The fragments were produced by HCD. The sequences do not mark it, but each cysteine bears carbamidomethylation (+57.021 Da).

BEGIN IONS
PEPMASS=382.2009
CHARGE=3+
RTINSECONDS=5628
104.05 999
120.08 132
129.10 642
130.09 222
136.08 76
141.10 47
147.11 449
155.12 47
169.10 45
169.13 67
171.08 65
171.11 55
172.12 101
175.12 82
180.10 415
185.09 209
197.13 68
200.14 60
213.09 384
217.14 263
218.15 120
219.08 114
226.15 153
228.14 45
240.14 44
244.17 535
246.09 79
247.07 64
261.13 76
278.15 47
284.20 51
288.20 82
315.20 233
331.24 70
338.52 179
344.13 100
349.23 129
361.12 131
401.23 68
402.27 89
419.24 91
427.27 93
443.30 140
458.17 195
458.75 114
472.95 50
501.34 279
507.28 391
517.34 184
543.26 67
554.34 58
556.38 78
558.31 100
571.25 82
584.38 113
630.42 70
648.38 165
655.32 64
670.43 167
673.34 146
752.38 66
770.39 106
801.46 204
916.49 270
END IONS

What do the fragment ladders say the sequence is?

From precursor m/z 382.2009 and charge 3+, the neutral mass comes to 1143.581 Da.

y series | from C-terminus | start H2O + H+ (19.018):
y1 147.11: +128.09 = K
y2 244.17: +97.06 = P
y3 315.20: +71.03 = A
y4 443.30: +128.10 = K
y5 556.38: +113.08 = L/I
y6 670.43: +114.05 = N
y7 801.46: +131.03 = M
y8 916.49: +115.03 = D
From the final y ion to the full peptide (MH+): 228.10 = a mass that would fit D + L/I, or E + V, or M + P, or N + N

These steps get as far as [228.10]DMNLKAPK, leaving the gaps open. Leu and Ile weigh the same, so both are written L.

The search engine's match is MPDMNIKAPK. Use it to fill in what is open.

228.10 = MP (calculated 228.093)
Its calculated mass is 1143.578 Da, and the precursor gives 1143.581.

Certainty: 99%
Ion assignments: 104.05: imm M, 129.10: y1-18, 130.09: y1-17, 147.11: y1, 226.15: y2-18, 244.17: y2, 315.20: y3, 338.52: y9^3+, 344.13: b3, 361.12: int DMN, 401.23: y7^2+, 427.27: int NIKA, 443.30: y4, 458.17: int PDMN, 458.75: y8^2+, 507.28: y9^2+, 556.38: y5, 571.25: int PDMNI, 670.43: y6, 801.46: y7, 916.49: y8